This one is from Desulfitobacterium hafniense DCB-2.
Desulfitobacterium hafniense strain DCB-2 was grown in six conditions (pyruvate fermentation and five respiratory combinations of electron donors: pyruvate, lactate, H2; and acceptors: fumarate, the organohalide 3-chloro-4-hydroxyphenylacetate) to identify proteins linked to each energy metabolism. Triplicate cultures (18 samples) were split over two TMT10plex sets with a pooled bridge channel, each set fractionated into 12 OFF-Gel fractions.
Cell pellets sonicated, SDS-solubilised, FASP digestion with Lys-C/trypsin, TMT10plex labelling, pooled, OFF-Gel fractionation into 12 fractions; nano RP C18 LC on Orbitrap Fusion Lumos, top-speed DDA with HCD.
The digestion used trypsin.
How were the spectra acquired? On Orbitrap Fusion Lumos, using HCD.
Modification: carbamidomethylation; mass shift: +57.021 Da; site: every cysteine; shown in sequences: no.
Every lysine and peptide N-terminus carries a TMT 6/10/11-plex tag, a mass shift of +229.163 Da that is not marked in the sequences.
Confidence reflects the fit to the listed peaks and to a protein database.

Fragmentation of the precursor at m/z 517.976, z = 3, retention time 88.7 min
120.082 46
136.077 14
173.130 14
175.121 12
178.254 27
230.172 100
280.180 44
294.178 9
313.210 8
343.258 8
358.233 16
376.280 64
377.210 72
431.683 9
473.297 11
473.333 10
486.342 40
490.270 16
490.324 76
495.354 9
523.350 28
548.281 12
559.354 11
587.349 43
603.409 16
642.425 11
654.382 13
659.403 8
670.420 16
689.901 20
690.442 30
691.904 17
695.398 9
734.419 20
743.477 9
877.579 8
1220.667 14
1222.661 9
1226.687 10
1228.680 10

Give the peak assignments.
376.280 y1 +K | 490.324 y2 +N | 603.409 y3 +L | 690.442 y4 +S | 377.210 b1 +M(+15.99) | 587.349 b3 +PL | 734.419 b4 +F | 473.297 y2-NH3 | 523.350 b3-CH4SO | 670.420 b4-CH4SO | 559.354 a3 | 120.082 F immonium | 230.172 cleaved tag

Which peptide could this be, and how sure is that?
M(+15.99)PLFQSLNK, very high, 99%

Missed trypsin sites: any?
Missed sites: 0.

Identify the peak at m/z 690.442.
That's y4 at m/z 690.442, in other words the last 4 residues (SLNK), charge 1+.

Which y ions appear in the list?
y1, y2, y3 and y4.

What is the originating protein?
Methyltransferase FkbM family (Dhaf_4174, B8FTU0), residues 109 to 117.